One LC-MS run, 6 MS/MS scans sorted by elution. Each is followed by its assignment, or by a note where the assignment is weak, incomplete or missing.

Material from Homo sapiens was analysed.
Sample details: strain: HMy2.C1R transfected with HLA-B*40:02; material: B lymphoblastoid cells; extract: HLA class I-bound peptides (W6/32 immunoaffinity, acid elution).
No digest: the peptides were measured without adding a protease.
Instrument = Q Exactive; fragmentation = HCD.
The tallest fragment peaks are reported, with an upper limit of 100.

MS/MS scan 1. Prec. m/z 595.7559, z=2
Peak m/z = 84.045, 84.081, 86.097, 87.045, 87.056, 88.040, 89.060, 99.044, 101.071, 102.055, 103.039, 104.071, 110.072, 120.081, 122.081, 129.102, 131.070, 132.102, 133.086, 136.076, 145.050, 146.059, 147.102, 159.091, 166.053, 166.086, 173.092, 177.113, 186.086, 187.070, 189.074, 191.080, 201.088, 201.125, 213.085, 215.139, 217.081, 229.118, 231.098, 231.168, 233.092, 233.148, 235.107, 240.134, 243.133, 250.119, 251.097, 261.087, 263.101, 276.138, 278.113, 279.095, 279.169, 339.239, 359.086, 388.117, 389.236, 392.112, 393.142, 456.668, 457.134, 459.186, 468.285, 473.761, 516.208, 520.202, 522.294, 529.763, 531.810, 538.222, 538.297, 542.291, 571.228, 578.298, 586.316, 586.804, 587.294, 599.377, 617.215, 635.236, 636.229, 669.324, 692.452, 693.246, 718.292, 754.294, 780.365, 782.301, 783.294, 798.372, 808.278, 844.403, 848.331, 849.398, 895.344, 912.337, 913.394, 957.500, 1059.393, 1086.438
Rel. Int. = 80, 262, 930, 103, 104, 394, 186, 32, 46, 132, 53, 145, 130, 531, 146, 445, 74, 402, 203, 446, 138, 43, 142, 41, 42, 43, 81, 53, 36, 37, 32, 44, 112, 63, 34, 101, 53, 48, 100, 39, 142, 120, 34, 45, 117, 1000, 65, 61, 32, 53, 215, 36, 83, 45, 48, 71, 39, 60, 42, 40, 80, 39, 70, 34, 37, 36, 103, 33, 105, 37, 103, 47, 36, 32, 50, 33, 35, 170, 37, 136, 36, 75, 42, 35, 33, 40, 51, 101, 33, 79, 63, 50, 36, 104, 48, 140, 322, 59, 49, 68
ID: NYDEM(+15.99)KDFL
Confidence: 0.85
Not ruled out: NYDEM(+15.99)KDFI (prob. 0.10)
Leucine and isoleucine cannot be told apart here.
Peak annotations (best match): 84.045 = imm E-H2O | 84.081 = imm K-NH3 | 86.097 = imm L/I | 87.056 = a1 | 88.040 = imm D | 102.055 = imm E | 120.081 = imm F | 132.102 = y1 | 136.076 = imm Y | 235.107 = internal-DF-CO | 250.119 = a2 | 261.087 = b2-NH3 | 263.101 = internal-DF | 276.138 = internal-M(+15.99)K | 278.113 = b2 | 279.095 = internal-YD | 279.169 = y2 | 392.112 = internal-DEM(+15.99) | 393.142 = b3 | 456.668 = b7^2 | 520.202 = internal-DEM(+15.99)K | 522.294 = y4 | 669.324 = y5 | 780.365 = y6-H2O | 798.372 = y6 | 849.398 = y7-CH4SO | 912.337 = b7 | 913.394 = y7 | 1059.393 = b8

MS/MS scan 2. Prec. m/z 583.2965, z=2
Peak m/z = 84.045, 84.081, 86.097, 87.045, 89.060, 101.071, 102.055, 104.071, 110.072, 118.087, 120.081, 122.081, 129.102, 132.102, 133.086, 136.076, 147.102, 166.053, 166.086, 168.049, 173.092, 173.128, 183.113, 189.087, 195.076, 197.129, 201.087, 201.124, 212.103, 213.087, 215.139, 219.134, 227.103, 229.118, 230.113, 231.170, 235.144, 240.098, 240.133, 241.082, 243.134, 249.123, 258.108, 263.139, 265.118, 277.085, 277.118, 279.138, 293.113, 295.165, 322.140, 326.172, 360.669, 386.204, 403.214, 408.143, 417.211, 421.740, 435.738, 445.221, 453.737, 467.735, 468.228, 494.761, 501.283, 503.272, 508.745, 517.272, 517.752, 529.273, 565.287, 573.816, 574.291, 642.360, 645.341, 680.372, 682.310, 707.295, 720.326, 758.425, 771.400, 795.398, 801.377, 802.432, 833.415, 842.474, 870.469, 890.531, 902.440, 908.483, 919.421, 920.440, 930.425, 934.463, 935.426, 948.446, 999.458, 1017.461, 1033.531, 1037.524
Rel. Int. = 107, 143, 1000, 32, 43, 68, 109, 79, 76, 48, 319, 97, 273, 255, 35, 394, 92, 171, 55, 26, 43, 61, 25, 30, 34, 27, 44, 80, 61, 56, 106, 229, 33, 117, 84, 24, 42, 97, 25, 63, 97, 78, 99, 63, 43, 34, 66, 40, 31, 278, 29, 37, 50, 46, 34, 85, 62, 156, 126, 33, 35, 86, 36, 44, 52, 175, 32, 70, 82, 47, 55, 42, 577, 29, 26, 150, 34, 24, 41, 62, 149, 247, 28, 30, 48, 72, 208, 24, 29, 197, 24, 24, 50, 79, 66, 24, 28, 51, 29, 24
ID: QEIDGRFTSI
Confidence: 0.95
Peak annotations: 84.045 = imm E-H2O | 86.097 = imm L/I | 101.071 = a1 | 102.055 = imm E | 120.081 = imm F | 132.102 = y1 | 189.087 = internal-TS | 201.124 = y2-H2O | 215.139 = internal-EI-CO | 219.134 = y2 | 229.118 = internal-ID | 230.113 = a2 | 240.098 = b2-H2O | 241.082 = b2-NH3 | 243.134 = internal-EI | 249.123 = internal-FT | 258.108 = b2 | 508.745 = b9-H2O^2 | 517.752 = b9^2 | 574.291 = parent-H2O^2 | 680.372 = y6 | 682.310 = b6-NH3 | 795.398 = y7 | 908.483 = y8 | 930.425 = b8-NH3 | 1017.461 = b9-NH3 | 1037.524 = y9

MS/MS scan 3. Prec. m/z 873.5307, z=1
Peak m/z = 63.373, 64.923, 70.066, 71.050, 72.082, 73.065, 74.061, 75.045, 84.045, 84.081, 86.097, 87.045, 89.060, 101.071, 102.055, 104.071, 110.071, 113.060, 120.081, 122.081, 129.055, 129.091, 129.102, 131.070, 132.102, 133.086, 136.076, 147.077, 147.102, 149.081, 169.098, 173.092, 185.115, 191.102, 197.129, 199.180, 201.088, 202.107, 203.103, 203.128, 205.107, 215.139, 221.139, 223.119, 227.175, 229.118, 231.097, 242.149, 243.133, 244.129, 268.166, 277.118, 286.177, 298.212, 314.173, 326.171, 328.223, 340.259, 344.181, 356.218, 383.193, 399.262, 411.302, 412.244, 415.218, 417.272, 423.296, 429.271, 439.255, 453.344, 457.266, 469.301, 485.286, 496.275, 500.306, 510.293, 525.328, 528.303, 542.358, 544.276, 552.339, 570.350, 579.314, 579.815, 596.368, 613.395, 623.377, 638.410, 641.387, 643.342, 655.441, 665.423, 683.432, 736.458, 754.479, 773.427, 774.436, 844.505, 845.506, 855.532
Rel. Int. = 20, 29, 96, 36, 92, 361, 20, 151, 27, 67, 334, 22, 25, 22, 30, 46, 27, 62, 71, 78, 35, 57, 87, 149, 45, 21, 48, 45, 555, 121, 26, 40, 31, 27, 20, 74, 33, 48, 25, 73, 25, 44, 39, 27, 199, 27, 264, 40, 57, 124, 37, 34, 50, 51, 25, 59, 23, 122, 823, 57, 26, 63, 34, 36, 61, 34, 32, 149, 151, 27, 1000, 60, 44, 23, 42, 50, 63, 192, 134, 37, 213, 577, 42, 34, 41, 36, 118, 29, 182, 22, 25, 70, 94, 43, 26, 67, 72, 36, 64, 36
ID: TEIIILAT
Confidence: 0.90
Peak annotations: 74.061 = a1 | 84.045 = imm E-H2O | 86.097 = imm L/I | 102.055 = imm E | 173.092 = y2-H2O | 191.102 = y2 | 199.180 = internal-II-CO | 203.103 = a2 | 215.139 = internal-EI-CO | 227.175 = internal-II | 231.097 = b2 | 243.133 = internal-EI | 286.177 = y3-H2O | 298.212 = internal-ILA | 340.259 = internal-III | 344.181 = b3 | 356.218 = internal-EII | 399.262 = y4-H2O | 417.272 = y4 | 429.271 = a4 | 439.255 = b4-H2O | 453.344 = internal-IIIL | 457.266 = b4 | 469.301 = internal-EIII | 542.358 = a5 | 552.339 = b5-H2O | 570.350 = b5 | 655.441 = a6 | 665.423 = b6-H2O | 683.432 = b6 | 736.458 = b7-H2O | 754.479 = b7

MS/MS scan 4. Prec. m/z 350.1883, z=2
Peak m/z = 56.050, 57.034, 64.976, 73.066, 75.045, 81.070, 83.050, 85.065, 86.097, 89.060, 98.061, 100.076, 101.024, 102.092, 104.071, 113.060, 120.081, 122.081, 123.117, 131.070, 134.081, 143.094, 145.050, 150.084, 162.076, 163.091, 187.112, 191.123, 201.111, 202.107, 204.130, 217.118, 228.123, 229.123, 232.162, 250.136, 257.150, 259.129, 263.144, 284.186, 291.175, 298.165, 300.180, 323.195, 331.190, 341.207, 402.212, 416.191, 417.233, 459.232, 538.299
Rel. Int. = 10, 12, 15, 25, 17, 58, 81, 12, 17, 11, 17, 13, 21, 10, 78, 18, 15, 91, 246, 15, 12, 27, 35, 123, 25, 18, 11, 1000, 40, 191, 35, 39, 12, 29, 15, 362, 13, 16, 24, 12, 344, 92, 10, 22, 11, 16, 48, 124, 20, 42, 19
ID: not identified

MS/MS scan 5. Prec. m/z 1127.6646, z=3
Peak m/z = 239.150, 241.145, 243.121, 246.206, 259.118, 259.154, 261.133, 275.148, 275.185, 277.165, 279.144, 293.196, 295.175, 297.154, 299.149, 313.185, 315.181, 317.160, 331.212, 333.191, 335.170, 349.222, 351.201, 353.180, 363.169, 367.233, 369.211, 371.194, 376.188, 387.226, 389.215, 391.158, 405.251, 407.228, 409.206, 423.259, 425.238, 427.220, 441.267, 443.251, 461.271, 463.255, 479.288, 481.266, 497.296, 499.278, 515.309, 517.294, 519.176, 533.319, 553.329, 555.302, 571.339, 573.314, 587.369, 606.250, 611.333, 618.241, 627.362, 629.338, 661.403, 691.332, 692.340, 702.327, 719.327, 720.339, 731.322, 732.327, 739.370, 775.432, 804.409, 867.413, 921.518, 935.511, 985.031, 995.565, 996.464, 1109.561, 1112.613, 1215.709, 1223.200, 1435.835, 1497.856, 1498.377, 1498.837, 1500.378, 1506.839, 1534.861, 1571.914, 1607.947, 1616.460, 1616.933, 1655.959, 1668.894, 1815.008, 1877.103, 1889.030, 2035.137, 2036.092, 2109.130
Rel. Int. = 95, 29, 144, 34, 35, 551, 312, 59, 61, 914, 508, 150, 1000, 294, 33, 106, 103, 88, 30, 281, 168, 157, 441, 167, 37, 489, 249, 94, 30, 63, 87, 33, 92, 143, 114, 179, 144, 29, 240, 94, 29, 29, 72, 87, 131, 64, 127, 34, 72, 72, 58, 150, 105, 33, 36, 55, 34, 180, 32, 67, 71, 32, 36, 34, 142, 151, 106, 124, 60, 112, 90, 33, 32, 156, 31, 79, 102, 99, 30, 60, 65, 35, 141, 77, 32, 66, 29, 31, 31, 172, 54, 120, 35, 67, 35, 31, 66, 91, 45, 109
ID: no peptide assigned

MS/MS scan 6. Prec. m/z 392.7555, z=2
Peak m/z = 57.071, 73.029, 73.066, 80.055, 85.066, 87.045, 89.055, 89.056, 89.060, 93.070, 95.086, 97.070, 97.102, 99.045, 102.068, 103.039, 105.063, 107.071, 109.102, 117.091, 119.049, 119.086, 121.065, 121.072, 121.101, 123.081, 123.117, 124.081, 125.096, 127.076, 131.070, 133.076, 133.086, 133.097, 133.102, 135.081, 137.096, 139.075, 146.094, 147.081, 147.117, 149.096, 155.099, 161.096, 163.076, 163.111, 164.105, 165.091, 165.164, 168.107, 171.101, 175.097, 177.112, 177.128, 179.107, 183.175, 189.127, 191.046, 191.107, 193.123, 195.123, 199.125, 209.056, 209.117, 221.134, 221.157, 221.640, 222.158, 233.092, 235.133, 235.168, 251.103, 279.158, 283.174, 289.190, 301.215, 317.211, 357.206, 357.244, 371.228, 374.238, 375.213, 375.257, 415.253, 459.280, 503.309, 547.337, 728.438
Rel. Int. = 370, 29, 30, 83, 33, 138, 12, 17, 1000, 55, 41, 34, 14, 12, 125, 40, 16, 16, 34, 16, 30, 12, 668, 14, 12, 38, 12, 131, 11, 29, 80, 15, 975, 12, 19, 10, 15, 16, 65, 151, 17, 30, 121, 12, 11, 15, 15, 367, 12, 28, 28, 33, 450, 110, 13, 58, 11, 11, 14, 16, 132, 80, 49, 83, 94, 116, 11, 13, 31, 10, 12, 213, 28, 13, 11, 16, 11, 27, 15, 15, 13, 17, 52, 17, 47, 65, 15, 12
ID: no peptide assigned